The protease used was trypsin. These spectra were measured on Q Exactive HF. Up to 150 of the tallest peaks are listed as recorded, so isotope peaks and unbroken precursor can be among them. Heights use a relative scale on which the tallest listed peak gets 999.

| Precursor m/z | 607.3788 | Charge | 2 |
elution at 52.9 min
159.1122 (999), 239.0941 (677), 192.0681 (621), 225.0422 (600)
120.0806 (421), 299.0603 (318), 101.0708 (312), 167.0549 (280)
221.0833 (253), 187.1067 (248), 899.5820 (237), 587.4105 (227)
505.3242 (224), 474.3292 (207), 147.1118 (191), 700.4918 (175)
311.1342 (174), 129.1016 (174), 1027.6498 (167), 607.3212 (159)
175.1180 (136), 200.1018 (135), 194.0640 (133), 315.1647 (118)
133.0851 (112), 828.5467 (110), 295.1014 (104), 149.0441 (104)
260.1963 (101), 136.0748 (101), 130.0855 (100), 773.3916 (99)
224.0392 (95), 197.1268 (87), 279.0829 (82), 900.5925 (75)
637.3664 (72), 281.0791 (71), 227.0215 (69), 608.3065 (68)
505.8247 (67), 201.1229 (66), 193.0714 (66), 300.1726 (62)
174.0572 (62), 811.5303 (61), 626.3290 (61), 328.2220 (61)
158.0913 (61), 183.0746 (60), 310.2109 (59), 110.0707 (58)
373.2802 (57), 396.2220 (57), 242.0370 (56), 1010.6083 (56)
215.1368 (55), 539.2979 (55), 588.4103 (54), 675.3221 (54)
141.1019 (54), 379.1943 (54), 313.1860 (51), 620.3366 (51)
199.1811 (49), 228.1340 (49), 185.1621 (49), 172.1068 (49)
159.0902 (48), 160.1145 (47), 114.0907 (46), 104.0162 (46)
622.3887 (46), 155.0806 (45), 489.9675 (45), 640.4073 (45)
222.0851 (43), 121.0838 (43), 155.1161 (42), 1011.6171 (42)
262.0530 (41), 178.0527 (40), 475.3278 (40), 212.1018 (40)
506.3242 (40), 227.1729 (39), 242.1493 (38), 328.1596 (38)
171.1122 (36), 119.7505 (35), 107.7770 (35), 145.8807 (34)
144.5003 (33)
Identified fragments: 147.1118 y_1 +K, 260.1963 y_2 +L, 373.2802 y_3 +L, 474.3292 y_4 +T, 587.4105 y_5 +L, 700.4918 y_6 +I, 828.5467 y_7 +Q, 899.5820 y_8 +A, 1027.6498 y_9 +Q, 187.1067 b_2 +SV, 315.1647 b_3 +Q, 129.1016 y_1-H2O, 130.0855 y_1-NH3, 811.5303 y_7-NH3, 1010.6083 y_9-NH3, 505.3242 y_9-H2O^2, 159.1122 a_2, 310.2109 int(ILT-H2O), 313.1860 int(AQI), 328.1596 int(QAQ), 328.2220 int(ILT), 101.0708 imm(Q), 160.1145 a_2+i, 475.3278 y_4+i, 505.8247 y_9-H2O^2+i, 506.3242 y_9-H2O^2+2i, 588.4103 y_5+i, 900.5925 y_8+i, 1011.6171 y_9-NH3+i
Proposed peptide: SVQAQILTLLK
Posterior probability: 99%
Mods: none | Elemental formula: C55H100N14O16 | Calculated monoisotopic mass: 1212.7442 Da | Intensity explained: 39% | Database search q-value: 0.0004 | Neutral mass: 1212.743 Da | Order not shown by the fragments: S1-V2